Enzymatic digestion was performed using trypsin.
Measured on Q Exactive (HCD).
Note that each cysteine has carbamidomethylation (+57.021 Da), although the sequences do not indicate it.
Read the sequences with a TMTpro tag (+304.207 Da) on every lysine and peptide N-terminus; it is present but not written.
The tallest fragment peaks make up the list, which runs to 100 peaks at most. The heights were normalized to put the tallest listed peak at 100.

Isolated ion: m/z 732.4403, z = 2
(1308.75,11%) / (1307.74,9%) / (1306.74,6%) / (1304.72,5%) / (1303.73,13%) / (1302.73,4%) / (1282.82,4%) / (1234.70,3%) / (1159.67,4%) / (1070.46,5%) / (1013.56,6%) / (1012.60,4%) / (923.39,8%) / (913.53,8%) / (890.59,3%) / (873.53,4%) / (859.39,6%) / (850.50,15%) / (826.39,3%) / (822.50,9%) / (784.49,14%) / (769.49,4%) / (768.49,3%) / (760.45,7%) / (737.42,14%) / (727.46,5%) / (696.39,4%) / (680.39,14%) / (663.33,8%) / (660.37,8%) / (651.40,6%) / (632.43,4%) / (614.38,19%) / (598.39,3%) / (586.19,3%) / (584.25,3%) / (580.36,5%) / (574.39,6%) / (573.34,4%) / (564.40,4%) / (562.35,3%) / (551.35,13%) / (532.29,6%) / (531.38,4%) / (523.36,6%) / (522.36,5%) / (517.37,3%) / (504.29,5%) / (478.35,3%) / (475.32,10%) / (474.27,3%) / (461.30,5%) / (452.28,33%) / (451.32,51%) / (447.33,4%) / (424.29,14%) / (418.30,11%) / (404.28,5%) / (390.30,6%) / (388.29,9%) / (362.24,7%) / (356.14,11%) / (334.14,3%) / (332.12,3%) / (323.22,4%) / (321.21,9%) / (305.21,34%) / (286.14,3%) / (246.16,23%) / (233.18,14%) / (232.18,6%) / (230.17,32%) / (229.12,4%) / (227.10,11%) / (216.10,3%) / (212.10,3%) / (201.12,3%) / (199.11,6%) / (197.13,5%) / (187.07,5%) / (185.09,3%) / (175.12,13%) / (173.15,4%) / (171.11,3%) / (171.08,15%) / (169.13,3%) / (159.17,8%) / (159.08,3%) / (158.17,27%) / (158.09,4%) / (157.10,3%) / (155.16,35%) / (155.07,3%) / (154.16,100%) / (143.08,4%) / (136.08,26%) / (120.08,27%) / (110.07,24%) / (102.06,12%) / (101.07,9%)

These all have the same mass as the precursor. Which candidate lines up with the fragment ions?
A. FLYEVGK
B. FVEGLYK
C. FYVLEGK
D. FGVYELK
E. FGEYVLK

B (FVEGLYK). b and y ions matched: 4 for A, 12 for B, 4 for C, 5 for D and 5 for E.

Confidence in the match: 90%
Lower-ranked matches: FVEGIYK (prob. 10%)
Peak annotations (top candidate): 102.06 (E immonium); 120.08 (F immonium); 136.08 (Y immonium); 286.14 (internal-VEG); 305.21 (intact tag); 424.29 (a1); 451.32 (y1); 452.28 (b1); 523.36 (a2); 551.35 (b2); 614.38 (y2); 680.39 (b3); 727.46 (y3); 737.42 (b4); 784.49 (y4); 822.50 (a5); 850.50 (b5); 913.53 (y5); 1012.60 (y6); 1013.56 (b6)